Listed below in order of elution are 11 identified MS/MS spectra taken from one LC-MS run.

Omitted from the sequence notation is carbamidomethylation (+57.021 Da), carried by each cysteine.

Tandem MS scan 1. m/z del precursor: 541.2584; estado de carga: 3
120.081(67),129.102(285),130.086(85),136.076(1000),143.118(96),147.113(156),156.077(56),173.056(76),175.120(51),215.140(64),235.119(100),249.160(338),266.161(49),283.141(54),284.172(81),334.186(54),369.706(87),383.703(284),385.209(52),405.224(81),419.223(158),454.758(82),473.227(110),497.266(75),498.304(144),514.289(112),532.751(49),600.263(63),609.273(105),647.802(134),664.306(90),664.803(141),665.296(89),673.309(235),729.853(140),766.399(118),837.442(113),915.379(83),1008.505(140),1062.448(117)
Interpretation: YLQENREEEFHK (0.90)
Modifications: none
Annotation:
120.081: immonium F
129.102: y(1)-H2O
130.086: y(1)-NH3
136.076: immonium Y
147.113: y(1)
249.160: a(2)
266.161: y(2)-H2O
284.172: y(2)
664.306: y(10)-H2O²⁺
664.803: y(10)-NH3²⁺
673.309: y(10)²⁺
729.853: y(11)²⁺

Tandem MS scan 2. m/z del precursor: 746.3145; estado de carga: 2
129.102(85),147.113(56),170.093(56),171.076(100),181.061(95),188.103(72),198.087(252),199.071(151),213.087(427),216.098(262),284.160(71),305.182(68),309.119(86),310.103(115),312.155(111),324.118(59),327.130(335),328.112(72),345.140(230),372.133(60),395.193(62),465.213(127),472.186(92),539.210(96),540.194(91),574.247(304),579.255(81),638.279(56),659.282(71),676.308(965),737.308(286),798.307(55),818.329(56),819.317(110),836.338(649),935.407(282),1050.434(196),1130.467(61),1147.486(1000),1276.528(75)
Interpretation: QSEPDVCPNCGTK (0.99)
Modifications: only the fixed ones
Annotation:
129.102: y(1)-H2O
147.113: y(1)
188.103: a(2)
198.087: b(2)-H2O
199.071: b(2)-NH3
213.087: int PD
216.098: b(2)
305.182: y(3)
312.155: int PDV
327.130: b(3)-H2O
328.112: b(3)-NH3
345.140: b(3)
372.133: int CPN
465.213: y(4)
472.186: int PDVC
539.210: b(5)-H2O
540.194: b(5)-NH3
574.247: y(10)²⁺
579.255: y(5)
638.279: b(6)-H2O
659.282: y(6)-NH3
676.308: y(6)
737.308: p-H2O²⁺
798.307: b(7)-H2O
818.329: y(7)-H2O
819.317: y(7)-NH3
836.338: y(7)
935.407: y(8)
1050.434: y(9)
1130.467: y(10)-NH3
1147.486: y(10)
1276.528: y(11)

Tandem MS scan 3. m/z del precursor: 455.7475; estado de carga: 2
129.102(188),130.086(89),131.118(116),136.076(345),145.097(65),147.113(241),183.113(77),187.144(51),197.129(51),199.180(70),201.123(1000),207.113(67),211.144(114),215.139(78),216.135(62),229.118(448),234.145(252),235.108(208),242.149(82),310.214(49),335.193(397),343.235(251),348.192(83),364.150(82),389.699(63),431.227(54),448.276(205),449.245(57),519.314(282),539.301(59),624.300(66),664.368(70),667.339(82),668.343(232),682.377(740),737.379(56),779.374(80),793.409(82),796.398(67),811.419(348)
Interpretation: VEYALTSK (0.99)
Modifications: none
Annotation:
129.102: y(1)-H2O
130.086: y(1)-NH3
136.076: immonium Y
147.113: y(1)
187.144: int LT-CO
197.129: int LT-H2O
201.123: a(2)
207.113: int YA-CO
215.139: int LT
216.135: y(2)-H2O
229.118: b(2)
234.145: y(2)
235.108: int YA
335.193: y(3)
348.192: int YAL
364.150: int EYA
448.276: y(4)
519.314: y(5)
664.368: y(6)-H2O
682.377: y(6)
793.409: y(7)-H2O
811.419: y(7)

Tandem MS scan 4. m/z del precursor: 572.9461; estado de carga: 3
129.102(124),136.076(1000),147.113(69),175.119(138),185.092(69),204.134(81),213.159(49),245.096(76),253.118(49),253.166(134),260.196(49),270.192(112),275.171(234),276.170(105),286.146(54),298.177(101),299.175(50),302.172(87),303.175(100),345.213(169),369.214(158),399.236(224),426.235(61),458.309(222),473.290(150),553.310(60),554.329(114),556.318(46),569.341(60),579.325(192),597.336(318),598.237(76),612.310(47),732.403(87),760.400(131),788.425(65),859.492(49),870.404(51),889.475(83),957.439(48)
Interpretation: RELPTYSSGKPM[+15.9949]TYA (0.90)
Modifications: oxidation on M12
Annotation:
136.076: immonium Y
245.096: int PM[+15.9949]
253.118: y(2)
286.146: b(2)
299.175: b(5)²⁺
399.236: b(3)
569.341: a(5)
579.325: b(5)-H2O
597.336: b(5)
732.403: a(6)
760.400: b(6)
870.404: y(8)
957.439: y(9)

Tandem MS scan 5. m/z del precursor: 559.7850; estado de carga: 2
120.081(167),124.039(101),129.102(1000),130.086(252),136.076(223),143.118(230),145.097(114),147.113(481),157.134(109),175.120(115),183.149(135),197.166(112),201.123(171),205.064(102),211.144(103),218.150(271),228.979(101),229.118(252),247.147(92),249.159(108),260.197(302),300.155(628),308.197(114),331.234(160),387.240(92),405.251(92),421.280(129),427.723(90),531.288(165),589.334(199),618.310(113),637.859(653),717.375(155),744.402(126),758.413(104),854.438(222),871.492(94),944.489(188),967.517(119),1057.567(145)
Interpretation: GM[+15.9949]AVLNLDNR (0.90)
Modifications: oxidation on M2
Annotation:
175.120: y(1)
205.064: b(2)
744.402: y(6)

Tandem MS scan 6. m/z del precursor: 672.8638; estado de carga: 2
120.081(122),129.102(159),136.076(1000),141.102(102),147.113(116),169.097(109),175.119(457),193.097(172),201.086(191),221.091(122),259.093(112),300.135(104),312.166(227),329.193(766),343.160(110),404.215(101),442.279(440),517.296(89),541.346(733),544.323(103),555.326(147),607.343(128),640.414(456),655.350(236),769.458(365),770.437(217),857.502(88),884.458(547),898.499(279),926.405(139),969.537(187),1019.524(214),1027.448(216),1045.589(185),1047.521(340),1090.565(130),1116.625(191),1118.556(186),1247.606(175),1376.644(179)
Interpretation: MPASTIQVLGAEK (0.90)
Modifications: none
Annotation:
129.102: y(1)-H2O
147.113: y(1)
300.135: b(3)
404.215: y(4)
517.296: y(5)
607.343: y(12)²⁺
857.502: y(8)
1045.589: y(10)
1116.625: y(11)

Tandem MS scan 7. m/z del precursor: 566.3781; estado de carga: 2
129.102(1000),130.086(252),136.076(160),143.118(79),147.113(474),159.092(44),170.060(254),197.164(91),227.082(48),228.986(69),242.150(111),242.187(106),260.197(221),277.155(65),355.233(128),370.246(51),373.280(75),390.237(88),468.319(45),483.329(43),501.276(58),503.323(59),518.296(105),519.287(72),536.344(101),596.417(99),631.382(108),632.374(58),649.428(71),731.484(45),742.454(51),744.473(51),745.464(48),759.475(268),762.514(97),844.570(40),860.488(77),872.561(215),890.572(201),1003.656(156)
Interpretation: KLQLLYIIK (0.99)
Modifications: none
Annotation:
129.102: y(1)-H2O
130.086: y(1)-NH3
136.076: immonium Y
147.113: y(1)
242.150: int LQ
242.187: b(2)
260.197: y(2)
277.155: int LY
355.233: int LQL
370.246: b(3)
373.280: y(3)
390.237: int LLY
468.319: int LQLL
483.329: b(4)
503.323: int LLYI
518.296: int QLLY
536.344: y(4)
596.417: b(5)
649.428: y(5)
731.484: a(6)
742.454: b(6)-NH3
759.475: b(6)
762.514: y(6)
844.570: a(7)
872.561: b(7)
890.572: y(7)
1003.656: y(8)

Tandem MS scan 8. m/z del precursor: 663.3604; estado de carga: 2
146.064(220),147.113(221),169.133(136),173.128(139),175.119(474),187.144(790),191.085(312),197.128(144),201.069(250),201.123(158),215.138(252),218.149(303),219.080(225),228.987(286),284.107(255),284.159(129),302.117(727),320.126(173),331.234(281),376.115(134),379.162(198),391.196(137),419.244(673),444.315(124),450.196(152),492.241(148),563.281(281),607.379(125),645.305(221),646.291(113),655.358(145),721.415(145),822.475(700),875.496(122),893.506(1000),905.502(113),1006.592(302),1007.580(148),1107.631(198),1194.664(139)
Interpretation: MSTLATNYLIAK (0.99)
Modifications: none
Annotation:
147.113: y(1)
187.144: int TL-CO
191.085: a(2)
197.128: int TL-H2O
201.069: b(2)-H2O
201.123: y(2)-NH3
215.138: int TL
218.149: y(2)
219.080: b(2)
302.117: b(3)-H2O
320.126: b(3)
331.234: y(3)
379.162: int TNY
391.196: int NYL
444.315: y(4)
450.196: int ATNY
492.241: int TNYL
607.379: y(5)
721.415: y(6)
822.475: y(7)
875.496: y(8)-H2O
893.506: y(8)
1006.592: y(9)
1107.631: y(10)
1194.664: y(11)

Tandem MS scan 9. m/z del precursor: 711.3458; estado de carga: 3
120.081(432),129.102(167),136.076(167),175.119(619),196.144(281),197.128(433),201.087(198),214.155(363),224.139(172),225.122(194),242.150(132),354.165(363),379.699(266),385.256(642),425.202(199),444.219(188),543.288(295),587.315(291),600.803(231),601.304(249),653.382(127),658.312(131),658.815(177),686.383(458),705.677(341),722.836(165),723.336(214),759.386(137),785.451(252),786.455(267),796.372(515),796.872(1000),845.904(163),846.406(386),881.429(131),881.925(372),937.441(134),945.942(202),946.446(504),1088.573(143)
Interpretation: QLEAVFEDDLVDSARPGDR (0.99)
Modifications: none
Annotation:
120.081: immonium F
175.119: y(1)
201.087: int EA
214.155: a(2)
224.139: b(2)-H2O
225.122: b(2)-NH3
242.150: b(2)
354.165: b(3)-NH3
379.699: y(7)²⁺
425.202: b(4)-NH3
444.219: y(4)
543.288: y(10)²⁺
600.803: y(11)²⁺
601.304: y(11)²⁺ isotope
658.312: y(12)²⁺
658.815: y(12)²⁺ isotope
705.677: p-NH3³⁺
722.836: y(13)²⁺
723.336: y(13)²⁺ isotope
796.372: y(14)²⁺
845.904: y(15)²⁺
881.429: y(16)²⁺
945.942: y(17)²⁺
Probably mixed in: FPVDKETILSSQVVSDPLR (3+), giving y(3) 385.256, b(5) 587.315, y(6) 686.383, y(7) 785.451

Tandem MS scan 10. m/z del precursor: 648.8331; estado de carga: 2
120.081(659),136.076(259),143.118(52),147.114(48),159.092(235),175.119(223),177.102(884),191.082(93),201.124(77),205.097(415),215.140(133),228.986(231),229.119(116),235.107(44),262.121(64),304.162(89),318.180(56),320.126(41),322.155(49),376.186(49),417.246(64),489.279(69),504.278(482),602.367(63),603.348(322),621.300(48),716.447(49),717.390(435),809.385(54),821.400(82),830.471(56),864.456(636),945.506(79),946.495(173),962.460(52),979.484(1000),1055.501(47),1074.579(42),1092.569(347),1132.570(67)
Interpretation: GFLDFNVSLER (0.99)
Modifications: none
Annotation:
120.081: immonium F
175.119: y(1)
177.102: a(2)
201.124: int SL
205.097: b(2)
229.119: int LD
262.121: int FN
304.162: y(2)
318.180: b(3)
376.186: int FLD
417.246: y(3)
504.278: y(4)
603.348: y(5)
717.390: y(6)
864.456: y(7)
962.460: y(8)-NH3
979.484: y(8)
1092.569: y(9)

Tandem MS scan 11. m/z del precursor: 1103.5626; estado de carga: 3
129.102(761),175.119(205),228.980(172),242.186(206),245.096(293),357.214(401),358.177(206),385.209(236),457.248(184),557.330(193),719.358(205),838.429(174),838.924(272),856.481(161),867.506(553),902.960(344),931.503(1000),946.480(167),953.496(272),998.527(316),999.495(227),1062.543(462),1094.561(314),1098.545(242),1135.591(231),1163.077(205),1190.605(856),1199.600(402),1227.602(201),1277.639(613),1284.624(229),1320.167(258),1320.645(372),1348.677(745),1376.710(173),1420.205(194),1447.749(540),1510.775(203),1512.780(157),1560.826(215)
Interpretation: IKDISLADQGQAQLEWAELHMPALM[+15.9949]SIQR (0.90)
Modifications: oxidation on M25
Annotation:
175.119: y(1)
242.186: b(2)
357.214: b(3)
457.248: y(8)-H2O²⁺
557.330: b(5)
856.481: b(8)
867.506: y(8)-CH4SO
931.503: y(8)
1062.543: y(9)
1163.077: y(20)²⁺
1199.600: y(10)
1284.624: y(22)²⁺
1420.205: y(25)²⁺
1512.780: y(13)
Probably mixed in: ETGNPM[+15.9949]IVASPFGGINIEESK (2+), giving y(6) 719.358, y(9) 946.480, y(11) 1190.605, y(12) 1277.639, y(13) 1348.677, y(14) 1447.749, y(15) 1560.826

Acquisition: The sample: organism: Metallosphaera javensis; material: whole cells; treatment: none (host monoculture). The protease used was trypsin. The measurements used Orbitrap Exploris 480 as the mass spectrometer and HCD for fragmentation.